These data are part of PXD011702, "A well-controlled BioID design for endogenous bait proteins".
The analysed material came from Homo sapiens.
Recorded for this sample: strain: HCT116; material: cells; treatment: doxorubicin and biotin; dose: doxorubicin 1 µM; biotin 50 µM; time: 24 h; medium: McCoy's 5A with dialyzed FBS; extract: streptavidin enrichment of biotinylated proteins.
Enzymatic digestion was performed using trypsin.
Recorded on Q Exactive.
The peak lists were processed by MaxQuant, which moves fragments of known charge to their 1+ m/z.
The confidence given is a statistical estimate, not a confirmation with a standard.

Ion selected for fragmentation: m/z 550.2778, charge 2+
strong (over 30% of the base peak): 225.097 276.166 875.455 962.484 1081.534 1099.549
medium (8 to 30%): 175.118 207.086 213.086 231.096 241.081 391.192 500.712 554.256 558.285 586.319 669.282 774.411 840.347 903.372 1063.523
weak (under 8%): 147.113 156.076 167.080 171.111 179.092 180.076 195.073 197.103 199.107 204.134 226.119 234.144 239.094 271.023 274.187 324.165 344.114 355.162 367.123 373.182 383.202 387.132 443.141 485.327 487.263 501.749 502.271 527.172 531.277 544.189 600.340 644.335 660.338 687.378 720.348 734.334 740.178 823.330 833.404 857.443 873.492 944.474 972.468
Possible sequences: {"HSTSSLSPQR": "99%"}
Modifications: none; Elemental formula: C44H74N16O17; Mass error: -0.7 ppm; Intensity explained: 45%; Precursor neutral mass: 1098.541 Da; Residues whose order the peaks leave open: S7-Q9
Marked peaks: 175.12: y1, 197.10: a2, 207.09: b2-H2O, 225.10: b2, 383.20: y3-NH3, 487.26: y4, 600.34: y5, 687.38: y6, 774.41: y7, 857.44: y8-H2O, 875.46: y8, 944.47: y9-H2O, 962.48: y9, 1099.55: p